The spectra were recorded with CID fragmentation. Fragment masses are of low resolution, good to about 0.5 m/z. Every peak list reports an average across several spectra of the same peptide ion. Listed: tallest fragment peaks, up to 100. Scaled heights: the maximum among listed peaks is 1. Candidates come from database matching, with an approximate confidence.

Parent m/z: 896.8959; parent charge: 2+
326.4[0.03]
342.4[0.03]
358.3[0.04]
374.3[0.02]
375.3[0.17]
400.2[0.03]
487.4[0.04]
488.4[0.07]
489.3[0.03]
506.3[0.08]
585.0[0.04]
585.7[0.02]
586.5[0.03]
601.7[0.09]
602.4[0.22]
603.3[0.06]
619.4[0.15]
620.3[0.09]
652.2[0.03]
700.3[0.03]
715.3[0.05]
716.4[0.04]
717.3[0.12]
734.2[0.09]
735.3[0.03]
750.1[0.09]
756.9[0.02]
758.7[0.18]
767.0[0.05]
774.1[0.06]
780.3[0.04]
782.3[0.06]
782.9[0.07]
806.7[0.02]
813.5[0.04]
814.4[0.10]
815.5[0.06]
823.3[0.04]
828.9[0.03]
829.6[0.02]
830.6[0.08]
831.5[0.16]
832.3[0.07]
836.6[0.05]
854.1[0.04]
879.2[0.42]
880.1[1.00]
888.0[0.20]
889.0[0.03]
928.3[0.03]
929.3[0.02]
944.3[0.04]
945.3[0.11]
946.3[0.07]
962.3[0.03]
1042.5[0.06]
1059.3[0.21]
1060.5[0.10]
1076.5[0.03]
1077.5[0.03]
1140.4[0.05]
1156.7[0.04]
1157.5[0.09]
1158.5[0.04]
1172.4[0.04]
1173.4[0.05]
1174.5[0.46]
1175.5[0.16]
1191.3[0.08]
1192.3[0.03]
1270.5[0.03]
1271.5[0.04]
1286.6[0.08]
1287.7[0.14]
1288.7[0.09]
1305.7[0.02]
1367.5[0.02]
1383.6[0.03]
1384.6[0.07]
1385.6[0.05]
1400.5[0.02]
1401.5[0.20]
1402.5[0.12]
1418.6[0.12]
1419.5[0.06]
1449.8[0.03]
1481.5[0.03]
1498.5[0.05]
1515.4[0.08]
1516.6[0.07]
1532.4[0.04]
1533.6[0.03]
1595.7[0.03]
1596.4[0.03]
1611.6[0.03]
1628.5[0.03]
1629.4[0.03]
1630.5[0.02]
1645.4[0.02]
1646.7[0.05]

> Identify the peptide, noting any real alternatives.
NYNNIDNNNDNINNK
Posterior probability: 99%

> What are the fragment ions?
- b3-H2O, 374.3
- y3, 375.3
- b4, 506.3
- y5, 602.4
- y5 isotope, 603.3
- b5, 619.4
- y6-NH3, 700.3
- y6 or b6-NH3, 717.3
- b6, 734.2
- b6 isotope, 735.3
- y13++, 758.7
- y7-H2O, 813.5
- y7-NH3, 814.4
- y7-NH3 isotope, 815.5
- y7, 831.5
- y7 isotope, 832.3
- precursor-H2O++, 888.0
- b8-H2O, 944.3
- y8 or b8-NH3, 945.3
- b8, 962.3
- y9-NH3, 1042.5
- y9 or b9-NH3, 1059.3
- b9, 1076.5
- y10-NH3, 1157.5
- y10-NH3 isotope, 1158.5
- b10-H2O, 1173.4
- y10, 1174.5
- y10 isotope, 1175.5
- b10, 1191.3
- b10 isotope, 1192.3
- y11-NH3, 1270.5
- y11, 1287.7
- y11 isotope, 1288.7
- b11, 1305.7
- y12-H2O, 1383.6
- y12-NH3, 1384.6
- y12-NH3 isotope, 1385.6
- b12-H2O, 1400.5
- y12 or b12-NH3, 1401.5
- b12, 1418.6
- b12 isotope, 1419.5
- y13 or b13-NH3, 1515.4
- b14, 1646.7

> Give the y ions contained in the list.
y3, y5, y7, y10, y11 and y13.

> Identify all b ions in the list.
b4, b5, b6, b8, b9, b10, b11, b12 and b14.

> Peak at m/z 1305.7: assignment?
The ion b11 accounts for m/z 1305.7: the first 11 residues (NYNNIDNNNDN), charge 1+.